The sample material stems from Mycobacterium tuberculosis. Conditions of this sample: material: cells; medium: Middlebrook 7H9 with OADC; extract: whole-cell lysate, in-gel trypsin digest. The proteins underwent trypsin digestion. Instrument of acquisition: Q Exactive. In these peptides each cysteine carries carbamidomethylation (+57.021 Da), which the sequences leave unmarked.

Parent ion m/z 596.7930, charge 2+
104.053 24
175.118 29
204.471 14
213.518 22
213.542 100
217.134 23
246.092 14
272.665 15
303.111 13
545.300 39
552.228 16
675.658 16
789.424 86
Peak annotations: 175.118 y1 +R, 545.300 y5, 789.424 y7 +PF, 246.092 b2 +MN, 303.111 b3 +G, 104.053 imm. M
Peptide call: MNGTPFPTTAR
Confidence: 0.99
Formula: C51H81N15O16S; Theoretical neutral mass: 1191.5706 Da; Precursor error: +0.7 ppm; Backbone bonds with an ion: 5 of 10; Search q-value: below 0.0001; Precursor neutral mass: 1191.571 Da; Residues the ladder does not order: M1-N2, P5-F6, P7-A10